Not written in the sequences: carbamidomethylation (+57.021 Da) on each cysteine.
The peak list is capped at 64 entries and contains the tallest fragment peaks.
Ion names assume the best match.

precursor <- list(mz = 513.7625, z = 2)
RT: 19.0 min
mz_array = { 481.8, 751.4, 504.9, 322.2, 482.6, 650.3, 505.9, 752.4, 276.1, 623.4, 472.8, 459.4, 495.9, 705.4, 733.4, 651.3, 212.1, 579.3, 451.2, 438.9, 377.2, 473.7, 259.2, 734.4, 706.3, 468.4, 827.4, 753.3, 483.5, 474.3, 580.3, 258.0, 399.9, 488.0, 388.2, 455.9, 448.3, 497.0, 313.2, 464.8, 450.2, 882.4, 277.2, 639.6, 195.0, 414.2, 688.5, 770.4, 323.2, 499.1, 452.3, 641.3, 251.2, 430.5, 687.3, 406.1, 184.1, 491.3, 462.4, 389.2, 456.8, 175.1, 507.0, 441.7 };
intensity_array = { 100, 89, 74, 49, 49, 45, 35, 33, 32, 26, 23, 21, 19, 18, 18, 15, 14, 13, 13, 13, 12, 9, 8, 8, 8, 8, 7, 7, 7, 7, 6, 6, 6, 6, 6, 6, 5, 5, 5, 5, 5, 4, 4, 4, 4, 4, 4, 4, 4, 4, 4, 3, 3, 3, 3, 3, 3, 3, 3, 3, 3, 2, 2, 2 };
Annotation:
751.4 y6
504.9 prec-H2O++
322.2 y2
650.3 y5
752.4 y6 M+1
276.1 b2
705.4 b6
733.4 y6-H2O
651.3 y5 M+1
579.3 y4
451.2 y3
377.2 b3
259.2 b2-NH3
706.3 b6 M+1
580.3 y4 M+1
258.0 b2-H2O
448.3 b4
452.3 y3 M+1
687.3 b6-H2O
175.1 y1
Shortlist:
1. M[Oxidation]KTAQEFR - firm, 99%
Elemental formula: C43H71N13O14S
Monoisotopic mass: 1025.4964 Da
Error: +13.7 ppm
Intensity explained: 49%
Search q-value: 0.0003
Neutral mass: 1025.510 Da
Stretches of unproven order: M1-K2

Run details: Conditions of this sample: organism: Azotobacter chroococcum; strain: NCIMB 8003; material: cells. The proteins were cleaved with trypsin. These are CID spectra acquired on Orbitrap Fusion. Expect fragment mass errors of up to 0.5 m/z.